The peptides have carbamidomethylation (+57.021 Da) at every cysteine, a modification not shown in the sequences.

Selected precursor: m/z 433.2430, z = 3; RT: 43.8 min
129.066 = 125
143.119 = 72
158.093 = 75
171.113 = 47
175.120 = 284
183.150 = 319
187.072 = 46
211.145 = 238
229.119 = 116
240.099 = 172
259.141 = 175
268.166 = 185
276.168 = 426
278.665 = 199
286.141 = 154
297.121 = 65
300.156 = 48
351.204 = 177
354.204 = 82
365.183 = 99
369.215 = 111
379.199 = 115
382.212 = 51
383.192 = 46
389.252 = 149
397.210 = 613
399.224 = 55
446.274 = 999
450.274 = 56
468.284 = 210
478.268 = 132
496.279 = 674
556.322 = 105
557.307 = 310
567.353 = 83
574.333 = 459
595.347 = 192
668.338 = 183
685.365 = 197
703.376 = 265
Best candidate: PLGEVVEQGITR (confidence 0.99)
Mods: none
Elemental formula: C56H96N16O19
Monoisotopic mass: 1296.7038 Da
Interpreted peaks:
143.12: int LG-CO
158.09: y1-NH3+
171.11: int LG
175.12: y1+
183.15: a2+
187.07: int GE
211.15: b2+
229.12: int EV
259.14: y2-NH3+
268.17: b3+
276.17: y2+
278.67: y5-H2O++
286.14: int GEV
300.16: int LGE
369.22: a4+
379.20: b4-H2O+
389.25: y3+
397.21: b4+
399.22: int LGEV
446.27: y4+
468.28: a5+
478.27: b5-H2O+
496.28: b5+
556.32: y5-H2O+
557.31: y5-NH3+
567.35: a6+
574.33: y5+
595.35: b6+
685.37: y6-H2O+
703.38: y6+

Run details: The sample was sourced from Homo sapiens. Tandem mass spectra were obtained by HCD.